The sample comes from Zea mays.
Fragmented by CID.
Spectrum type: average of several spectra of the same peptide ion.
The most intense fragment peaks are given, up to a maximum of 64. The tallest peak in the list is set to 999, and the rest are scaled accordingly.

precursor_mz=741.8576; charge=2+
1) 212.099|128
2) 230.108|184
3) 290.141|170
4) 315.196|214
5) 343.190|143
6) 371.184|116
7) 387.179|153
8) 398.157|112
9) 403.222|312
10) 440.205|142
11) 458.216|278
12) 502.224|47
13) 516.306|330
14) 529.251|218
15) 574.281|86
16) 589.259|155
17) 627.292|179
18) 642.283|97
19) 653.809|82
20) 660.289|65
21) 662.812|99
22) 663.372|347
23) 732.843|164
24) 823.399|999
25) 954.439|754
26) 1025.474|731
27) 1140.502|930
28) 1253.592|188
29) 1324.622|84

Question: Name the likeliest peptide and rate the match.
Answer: ASALDAMC[+57.0215]FLLDR, probability 0.99

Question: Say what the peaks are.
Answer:
290.141 y(2)
403.222 y(3)
516.306 y(4)
663.372 y(5)
823.399 y(6)
954.439 y(7)
1025.474 y(8)
1140.502 y(9)
1253.592 y(10)
627.292 y(10)++
1324.622 y(11)
662.812 y(11)++
230.108 b(3)
343.190 b(4)
458.216 b(5)
529.251 b(6)
660.289 b(7)
653.809 y(11)-H2O++
212.099 b(3)-H2O
440.205 b(5)-H2O
642.283 b(7)-H2O
315.196 a(4)
732.843 prec-H2O++
371.184 int ALDA
387.179 int SALD

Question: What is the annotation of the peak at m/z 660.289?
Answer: The peak at m/z 660.289 is assigned to b(7), which represents the first 7 residues (ASALDAM), charge 1+.

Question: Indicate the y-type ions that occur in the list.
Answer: y2, y3, y4, y5, y6, y7, y8, y9, y10 and y11.

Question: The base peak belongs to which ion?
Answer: You are looking at y(6) at m/z 823.399, which corresponds to the last 6 residues (CFLLDR), charge 1+.